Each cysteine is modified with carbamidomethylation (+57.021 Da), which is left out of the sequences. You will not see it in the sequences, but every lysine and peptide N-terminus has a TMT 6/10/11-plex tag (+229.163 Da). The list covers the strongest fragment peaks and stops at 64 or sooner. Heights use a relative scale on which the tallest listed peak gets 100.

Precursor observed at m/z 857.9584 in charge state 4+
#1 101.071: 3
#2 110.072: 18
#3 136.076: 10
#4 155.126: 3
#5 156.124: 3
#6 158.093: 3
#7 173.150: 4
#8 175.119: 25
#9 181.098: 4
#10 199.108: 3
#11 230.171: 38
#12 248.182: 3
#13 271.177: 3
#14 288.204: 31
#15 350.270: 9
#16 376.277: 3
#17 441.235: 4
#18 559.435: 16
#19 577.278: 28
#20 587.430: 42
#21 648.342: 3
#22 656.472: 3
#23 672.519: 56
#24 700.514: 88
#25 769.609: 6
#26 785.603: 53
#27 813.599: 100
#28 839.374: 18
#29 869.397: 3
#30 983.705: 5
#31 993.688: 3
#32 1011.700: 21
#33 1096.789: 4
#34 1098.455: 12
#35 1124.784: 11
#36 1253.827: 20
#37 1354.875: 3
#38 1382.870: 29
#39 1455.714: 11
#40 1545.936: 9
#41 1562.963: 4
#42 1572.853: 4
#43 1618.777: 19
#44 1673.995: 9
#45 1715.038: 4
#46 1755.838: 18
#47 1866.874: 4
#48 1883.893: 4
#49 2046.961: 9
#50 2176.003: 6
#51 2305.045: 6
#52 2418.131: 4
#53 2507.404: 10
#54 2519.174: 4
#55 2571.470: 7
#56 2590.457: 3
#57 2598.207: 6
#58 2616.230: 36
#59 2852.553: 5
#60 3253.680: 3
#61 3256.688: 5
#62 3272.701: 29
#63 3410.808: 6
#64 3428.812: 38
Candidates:
1. KIIPTLEEYQHYKGSDFDCELR [0.99]
Mass error: -0.3 ppm
Cleavages seen: 17 of 21
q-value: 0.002
Protein: Isoform 3 of Heterogeneous nuclear ribonucleoprotein K (HNRNPK, P61978-3)
Residues: 103-124
Species: Homo sapiens
Precursor neutral mass: 3427.804 Da
Interpreted peaks:
| m/z | ion |
|---|---|
| 175.119 | y(1) |
| 288.204 | y(2) |
| 577.278 | y(4) |
| 839.374 | y(6) |
| 1098.455 | y(9) |
| 1455.714 | y(10) |
| 1618.777 | y(11) |
| 1755.838 | y(12) |
| 1883.893 | y(13) |
| 2046.961 | y(14) |
| 2176.003 | y(15) |
| 2305.045 | y(16) |
| 2418.131 | y(17) |
| 2519.174 | y(18) |
| 2616.230 | y(19) |
| 587.430 | b(1) |
| 700.514 | b(2) |
| 813.599 | b(3) |
| 1011.700 | b(5) |
| 1124.784 | b(6) |
| 1253.827 | b(7) |
| 1382.870 | b(8) |
| 1545.936 | b(9) |
| 1673.995 | b(10) |
| 2590.457 | b(16) |
| 2852.553 | b(18) |
| 158.093 | y(1)-NH3 |
| 271.177 | y(2)-NH3 |
| 1866.874 | y(13)-NH3 |
| 2598.207 | y(19)-H2O |
| 993.688 | b(5)-H2O |
| 559.435 | a(1) |
| 672.519 | a(2) |
| 785.603 | a(3) |
| 983.705 | a(5) |
| 1096.789 | a(6) |
| 1354.875 | a(8) |
| 3428.812 | p |
| 181.098 | internal PT-H2O |
| 199.108 | internal PT |
| 441.235 | internal PTLE |
| 101.071 | immonium Q |
| 110.072 | immonium H |
| 136.076 | immonium Y |
| 230.171 | whole tag |

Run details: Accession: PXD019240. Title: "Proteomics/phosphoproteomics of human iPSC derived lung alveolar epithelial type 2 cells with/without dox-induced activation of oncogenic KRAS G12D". Sample origin: Homo sapiens. Conditions of this sample: strain: iPSC line with NKX2-1 GFP and SFTPC tdTomato reporters; material: iPSC-derived alveolar epithelial type 2 cells; genotype: doxycycline-inducible KRAS G12D in AAVS1; extract: whole proteome; tmt mix: doxycycline vs vehicle. Peptides were generated by digestion with trypsin. For these measurements the instrument was Q Exactive HF-X. Fragments with a clear isotope pattern were recalculated as singly charged ions.